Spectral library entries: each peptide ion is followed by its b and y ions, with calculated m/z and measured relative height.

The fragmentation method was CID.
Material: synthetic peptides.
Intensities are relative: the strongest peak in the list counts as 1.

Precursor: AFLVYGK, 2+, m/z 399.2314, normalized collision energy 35
-----
147.11 0.003 y1
204.13 0.015 y2
219.11 0.387 b2
290.18 0.027 y5^2
332.20 0.150 b3
363.71 0.030 y6^2
367.20 0.108 y3
431.27 0.051 b4
466.27 0.253 y4
579.35 1.000 y5
594.33 0.014 b5
651.35 0.007 b6
726.42 0.018 y6
-----

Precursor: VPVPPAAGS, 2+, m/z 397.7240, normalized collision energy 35
-----
163.07 0.167 y2
197.13 0.306 b2
234.11 0.109 y3
296.20 0.713 b3
305.15 0.215 y4
393.25 0.009 b4
490.30 0.133 b5
499.25 0.474 y6
561.34 0.442 b6
598.32 0.281 y7
632.38 1.000 b7
689.40 0.557 b8
695.37 0.088 y8
-----

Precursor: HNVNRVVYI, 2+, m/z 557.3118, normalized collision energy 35
-----
233.11 0.017 b4^2
252.11 0.105 b2
295.17 0.173 y2
311.16 0.333 b5^2
325.21 0.113 y5^2
351.18 0.021 b3
360.70 0.120 b6^2
382.23 0.014 y6^2
394.23 0.023 y3
410.23 0.494 b7^2
465.22 0.030 b4
488.78 0.111 y8^2
491.76 1.000 b8^2
493.30 0.293 y4
621.32 0.037 b5
649.40 0.030 y5
720.39 0.048 b6
763.45 0.078 y6
819.46 0.203 b7
862.51 0.177 y7
976.56 0.196 y8
982.52 0.070 b8
-----

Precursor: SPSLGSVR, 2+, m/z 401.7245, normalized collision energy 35
-----
175.12 0.082 y1
185.09 0.367 b2
209.62 0.001 y4^2
266.17 0.007 y5^2
272.12 0.348 b3
274.19 0.045 y2
309.68 0.137 y6^2
358.21 0.412 y7^2
361.22 0.170 y3
385.21 0.202 b4
418.24 1.000 y4
442.23 0.072 b5
529.26 0.025 b6
531.32 0.211 y5
618.36 0.632 y6
628.33 0.036 b7
715.41 0.032 y7
-----

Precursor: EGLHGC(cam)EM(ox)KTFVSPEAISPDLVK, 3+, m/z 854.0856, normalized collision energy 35
-----
286.18 0.008 y5^2
300.16 0.005 b3
327.64 0.017 b6^2
359.27 0.039 y3
386.23 0.004 y7^2
392.16 0.011 b7^2
437.21 0.050 b4
474.29 0.007 y4
486.27 0.016 y9^2
494.24 0.023 b5
529.72 0.035 b9^2
534.80 0.236 y10^2
571.34 0.161 y5
578.32 0.108 y11^2
580.25 0.054 b10^2
627.85 0.020 y12^2
653.78 0.132 b11^2
654.27 0.132 b6
658.38 0.285 y6
701.38 0.030 y13^2
703.32 0.388 b12^2
746.83 0.465 b13^2
751.91 0.032 y14^2
771.46 0.185 y7
783.31 0.080 b7
795.36 0.065 b14^2
815.96 0.065 y15^2
842.50 0.405 y8
889.47 0.030 y16^2
895.40 0.111 b16^2
930.34 0.105 b8
951.94 0.167 b17^2
954.00 0.043 y17^2
971.54 0.078 y9
995.46 0.087 b18^2
1034.01 0.025 y18^2
1043.98 0.030 b19^2
1058.44 0.041 b9
1062.52 0.228 y19^2
1068.59 1.000 y10
1101.50 0.086 b20^2
1131.05 0.021 y20^2
1155.63 0.703 y11
1158.04 0.141 b21^2
1159.49 0.022 b10
1187.59 0.012 y21^2
1207.57 0.025 b22^2
1254.69 0.197 y12
1306.56 0.010 b11
1401.76 0.041 y13
1405.62 0.049 b12
1492.66 0.047 b13
1502.81 0.022 y14
1589.71 0.002 b14
1989.90 0.001 b18
-----

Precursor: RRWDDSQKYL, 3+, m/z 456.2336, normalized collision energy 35
-----
132.10 0.008 y1
157.11 0.015 b2^2
212.13 0.002 y3^2
250.15 0.012 b3^2
276.16 0.001 y4^2
295.17 0.143 y2
307.66 0.219 b4^2
313.21 0.016 b2
319.68 0.002 y5^2
365.17 0.306 b5^2
377.19 0.008 y6^2
408.69 0.025 b6^2
423.26 0.021 y3
434.71 0.025 y7^2
472.72 0.094 b7^2
499.29 0.003 b3
527.75 0.016 y8^2
536.77 1.000 b8^2
551.32 0.005 y4
605.80 0.010 y9^2
614.32 0.030 b4
618.30 0.086 b9^2
638.35 0.043 y5
729.34 0.031 b5
753.38 0.033 y6
816.37 0.001 b6
868.40 0.001 y7
944.43 0.001 b7
1054.48 0.001 y8
-----

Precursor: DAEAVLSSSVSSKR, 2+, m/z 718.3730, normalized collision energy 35
-----
303.21 0.013 y2
316.11 0.096 b3
387.15 0.317 b4
390.25 0.047 y3
419.22 0.025 y8^2
475.77 0.036 y9^2
477.28 0.155 y4
486.22 0.276 b5
525.30 0.082 y10^2
560.82 0.264 y11^2
576.35 0.104 y5
599.30 0.129 b6
625.34 0.176 y12^2
631.32 0.022 b13^2
660.86 0.457 y13^2
663.38 0.310 y6
686.34 0.359 b7
750.41 0.412 y7
773.37 0.017 b8
837.44 0.891 y8
860.40 0.028 b9
950.53 1.000 y9
959.47 0.013 b10
1046.50 0.013 b11
1049.59 0.236 y10
1120.63 0.080 y11
1133.53 0.002 b12
1249.67 0.011 y12
1261.63 0.016 b13
-----

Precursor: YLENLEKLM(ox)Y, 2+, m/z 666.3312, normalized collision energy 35
-----
277.15 0.226 b2
329.12 0.263 y2
350.17 0.002 y5^2
406.20 0.126 b3
442.20 0.144 y3
445.73 0.028 b7^2
502.28 0.146 b8^2
520.24 0.132 b4
528.26 0.081 y8^2
570.30 0.310 y4
575.79 1.000 b9^2
584.80 0.086 y9^2
633.32 0.327 b5
699.34 0.695 y5
762.37 0.258 b6
812.42 0.190 y6
890.46 0.106 b7
926.47 0.363 y7
1003.55 0.466 b8
1055.51 0.481 y8
1150.58 0.148 b9
1168.59 0.023 y9
-----

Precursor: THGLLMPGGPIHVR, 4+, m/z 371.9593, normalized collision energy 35
-----
175.12 0.002 y1
175.45 0.002 y4^3
206.13 0.001 y3^2
226.81 0.001 y6^3
239.11 0.001 b2
261.66 0.002 b5^2
274.19 0.002 y2
278.16 0.513 y8^3
296.14 0.001 b3
311.20 0.008 y5^2
321.84 0.022 y9^3
327.18 0.245 b6^2
339.71 0.004 y6^2
397.23 0.001 y11^3
404.21 0.001 b8^2
404.55 0.001 b12^3
409.22 0.002 b4
411.25 0.005 y3
416.74 1.000 y8^2
432.72 0.001 b9^2
481.25 0.001 b10^2
482.26 0.006 y9^2
522.30 0.077 b5
524.33 0.005 y4
538.81 0.001 y10^2
621.38 0.001 y5
653.34 0.108 b6
678.40 0.001 y6
735.43 0.001 y7
-----

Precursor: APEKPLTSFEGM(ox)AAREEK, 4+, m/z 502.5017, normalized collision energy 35
-----
147.11 0.011 y1
169.10 0.101 b2
187.77 0.001 y4^3
203.10 0.012 y3^2
211.45 0.021 y5^3
213.62 0.012 b4^2
235.13 0.035 y6^3
262.15 0.012 b5^2
276.16 0.199 y2
281.15 0.008 y4^2
284.14 0.015 y7^3
298.14 0.053 b3
316.67 0.028 y5^2
318.69 0.123 b6^2
346.16 0.057 y9^3
352.19 0.045 y6^2
369.21 0.189 b7^2
395.19 0.353 y10^3
405.20 0.036 y3
412.73 0.271 b8^2
424.20 0.272 y11^3
425.71 0.043 y7^2
426.23 0.052 b4
454.22 0.698 y8^2
457.88 0.105 y12^3
486.26 0.385 b9^2
495.57 0.021 y13^3
518.74 0.926 y9^2
523.29 0.015 b5
527.92 0.069 y14^3
550.78 0.086 b10^2
561.30 0.080 y4
570.62 0.234 y15^3
577.95 0.132 b16^3
592.27 1.000 y10^2
632.34 0.132 y5
635.79 0.696 y11^2
636.37 0.786 b6
652.81 0.072 b12^2
686.31 0.269 y12^2
688.33 0.057 b13^2
703.37 0.044 y6
723.85 0.008 b14^2
737.42 0.162 b7
742.86 0.044 y13^2
791.38 0.542 y14^2
801.90 0.084 b15^2
824.45 0.202 b8
866.42 0.021 b16^2
907.43 0.011 y8
919.95 0.002 y16^2
930.94 0.004 b17^2
968.48 0.001 y17^2
971.52 0.023 b9
1036.47 0.001 y9
1100.56 0.004 b10
-----

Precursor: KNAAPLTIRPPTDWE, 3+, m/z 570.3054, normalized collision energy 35
-----
193.11 0.001 b4^2
241.64 0.002 b5^2
243.15 0.003 b2
298.18 0.004 b6^2
314.18 0.006 b3
334.14 0.084 y2
348.71 0.021 b7^2
385.22 0.008 b4
405.25 0.020 b8^2
449.17 0.021 y3
482.27 0.013 b5
483.30 0.825 b9^2
507.26 0.029 y8^2
531.82 0.012 b10^2
550.21 0.015 y4
557.78 0.023 y9^2
580.35 0.007 b11^2
595.36 0.018 b6
614.32 0.004 y10^2
630.87 0.086 b12^2
647.27 0.005 y5
662.85 0.004 y11^2
688.39 0.481 b13^2
696.40 0.029 b7
698.37 0.009 y12^2
733.89 0.007 y13^2
744.32 0.246 y6
781.43 1.000 b14^2
790.91 0.011 y14^2
809.49 0.008 b8
900.42 0.030 y7
965.59 0.001 b9
1013.51 0.006 y8
1114.55 0.002 y9
-----

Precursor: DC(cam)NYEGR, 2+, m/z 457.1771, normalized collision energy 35
-----
175.12 0.055 y1
232.14 0.293 y2
276.06 0.489 b2
319.65 0.011 y5^2
361.18 0.341 y3
390.11 0.102 b3
399.66 0.168 y6^2
524.25 0.386 y4
553.17 0.169 b4
638.29 1.000 y5
682.21 0.085 b5
739.24 0.026 b6
798.32 0.001 y6
-----

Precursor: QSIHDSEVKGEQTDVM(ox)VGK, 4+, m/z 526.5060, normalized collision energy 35
-----
152.10 0.002 y3^2
204.13 0.128 y2
216.10 0.021 b2
225.62 0.041 y4^2
233.62 0.036 b4^2
275.16 0.113 y5^2
291.14 0.070 b5^2
303.20 0.275 y3
329.18 0.010 b3
332.67 0.107 y6^2
334.65 0.072 b6^2
342.17 0.003 b9^3
361.18 0.017 b10^3
383.19 0.220 y7^2
399.17 0.073 b7^2
403.20 0.019 y11^3
404.19 0.090 b11^3
436.23 0.091 y12^3
446.88 0.231 b12^3
447.22 0.231 y8^2
450.24 0.643 y4
466.24 0.088 b4
479.24 0.032 y13^3
480.56 0.297 b13^3
508.25 0.116 y14^3
511.74 0.083 y9^2
512.76 0.024 b9^2
540.26 0.149 y10^2
541.27 0.116 b10^2
546.59 0.080 y15^3
549.31 0.934 y5
551.93 0.073 b15^3
581.27 0.034 b5
592.28 0.079 y16^3
604.30 0.122 y11^2
605.79 0.264 b11^2
629.98 0.167 y17^3
633.96 0.055 b17^3
653.84 0.363 y12^2
658.99 0.389 y18^3
664.33 0.896 y6
668.30 0.052 b6
669.82 0.183 b12^2
718.36 0.442 y13^2
720.34 0.120 b13^2
761.87 1.000 y14^2
765.38 0.396 y7
777.86 0.230 b14^2
797.34 0.017 b7
819.39 0.578 y15^2
827.39 0.071 b15^2
893.44 0.117 y8
896.41 0.084 b8
900.91 0.088 b16^2
1022.48 0.003 y9
1079.50 0.021 y10
1081.53 0.003 b10
1207.60 0.001 y11
-----

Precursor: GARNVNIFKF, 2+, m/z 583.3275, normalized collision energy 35
-----
166.09 0.046 y1
285.17 0.015 b3
294.18 0.083 y2
363.21 0.021 b7^2
384.23 0.025 y6^2
399.21 0.130 b4
436.74 0.153 b8^2
441.25 0.070 y7^2
441.25 0.070 y3
498.28 0.036 b5
500.79 1.000 b9^2
519.30 0.782 y8^2
554.33 0.071 y4
612.32 0.037 b6
668.38 0.011 y5
725.41 0.308 b7
767.45 0.001 y6
872.47 0.603 b8
881.49 0.101 y7
1000.57 0.030 b9
1037.59 0.003 y8
-----